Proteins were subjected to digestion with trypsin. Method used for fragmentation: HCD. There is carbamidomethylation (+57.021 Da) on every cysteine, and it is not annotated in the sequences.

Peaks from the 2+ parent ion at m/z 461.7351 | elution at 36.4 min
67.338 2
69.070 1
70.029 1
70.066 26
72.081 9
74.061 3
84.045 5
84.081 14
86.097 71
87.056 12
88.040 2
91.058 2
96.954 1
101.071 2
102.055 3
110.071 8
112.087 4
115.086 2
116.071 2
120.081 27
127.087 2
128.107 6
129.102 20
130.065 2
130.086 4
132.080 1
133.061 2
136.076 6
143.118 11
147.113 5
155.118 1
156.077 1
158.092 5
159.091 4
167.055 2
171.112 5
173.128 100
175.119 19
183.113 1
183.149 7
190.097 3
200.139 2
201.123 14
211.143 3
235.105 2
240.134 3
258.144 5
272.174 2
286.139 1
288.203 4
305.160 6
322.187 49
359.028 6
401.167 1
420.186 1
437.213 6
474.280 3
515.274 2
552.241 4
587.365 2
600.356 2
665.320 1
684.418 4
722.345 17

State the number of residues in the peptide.
The peptide is 8 residues long.

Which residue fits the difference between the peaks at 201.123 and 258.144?
Difference 57.021, in line with glycine (G) (residue mass 57.021).

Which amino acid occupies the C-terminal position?
Arginine, R.

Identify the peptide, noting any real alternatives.
SLGIDDFR (0.99)

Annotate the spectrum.
y_1 (175.119), y_2 (322.187), y_3 (437.213), y_4 (552.241), y_5 (665.320), y_6 (722.345), b_2 (201.123), b_3 (258.144), y_1-17 (158.092), y_2-17 (305.160), y_3-17 (420.186), b_2-18 (183.113), b_3-18 (240.134), a_2 (173.128), int. LG-28 (143.118), int. LG (171.112), int. GID (286.139), int. GIDD (401.167), immonium L/I (86.097), immonium D (88.040), immonium R-17 (112.087), immonium F (120.081)

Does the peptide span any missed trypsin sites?
None.

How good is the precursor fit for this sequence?
The m/z calculates to 461.7351, so the error is +0.1 ppm.